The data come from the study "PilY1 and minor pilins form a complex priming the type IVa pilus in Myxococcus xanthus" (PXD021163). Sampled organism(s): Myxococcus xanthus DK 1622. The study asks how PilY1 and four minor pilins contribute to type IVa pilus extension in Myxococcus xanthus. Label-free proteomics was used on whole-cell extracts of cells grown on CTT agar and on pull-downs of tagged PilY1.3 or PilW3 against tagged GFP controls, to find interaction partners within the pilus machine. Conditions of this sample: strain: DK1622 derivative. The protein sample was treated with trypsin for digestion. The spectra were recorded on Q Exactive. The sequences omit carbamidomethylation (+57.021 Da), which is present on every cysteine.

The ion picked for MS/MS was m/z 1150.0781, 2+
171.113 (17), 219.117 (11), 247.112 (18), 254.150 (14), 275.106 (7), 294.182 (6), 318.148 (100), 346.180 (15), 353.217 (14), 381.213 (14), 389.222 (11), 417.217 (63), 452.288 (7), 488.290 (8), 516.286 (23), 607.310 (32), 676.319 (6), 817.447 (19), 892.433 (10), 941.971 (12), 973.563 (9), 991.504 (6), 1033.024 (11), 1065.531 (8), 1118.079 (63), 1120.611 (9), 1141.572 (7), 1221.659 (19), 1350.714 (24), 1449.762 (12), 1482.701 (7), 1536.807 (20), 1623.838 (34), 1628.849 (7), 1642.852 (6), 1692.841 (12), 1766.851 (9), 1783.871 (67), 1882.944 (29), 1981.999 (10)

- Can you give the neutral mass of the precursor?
  Subtract 1.00728 from the m/z and multiply the result by 2: 2298.142 Da.

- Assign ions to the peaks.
  m/z 294.182: y(2) +FK
m/z 381.213: y(3) +S
m/z 607.310: y(5) +PE
m/z 817.447: y(7) +PL
m/z 1120.611: y(9) +FR
m/z 1221.659: y(10) +T
m/z 1350.714: y(11) +E
m/z 1449.762: y(12) +V
m/z 1536.807: y(13) +S
m/z 1623.838: y(14) +S
m/z 1783.871: y(15) +C
m/z 892.433: y(15)^2
m/z 1882.944: y(16) +V
m/z 941.971: y(16)^2
m/z 1981.999: y(17) +V
m/z 991.504: y(17)^2
m/z 171.113: b(2) +AV
m/z 318.148: b(3) +M(+15.99)
m/z 417.217: b(4) +V
m/z 516.286: b(5) +V
m/z 676.319: b(6) +C
m/z 1482.701: b(13)
m/z 1692.841: b(15) +PL
m/z 1766.851: y(15)-NH3
m/z 254.150: b(3)-CH4SO
m/z 353.217: b(4)-CH4SO
m/z 452.288: b(5)-CH4SO
m/z 1628.849: b(15)-CH4SO
m/z 389.222: a(4)
m/z 488.290: a(5)
m/z 1118.079: p-CH4SO^2
m/z 1141.572: p-NH3^2
m/z 219.117: int VM(+15.99)-CO
m/z 247.112: int VM(+15.99)
m/z 346.180: int VM(+15.99)V

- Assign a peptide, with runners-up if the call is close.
  AVM(+15.99)VVCSSVETFRPLPESFK, 0.99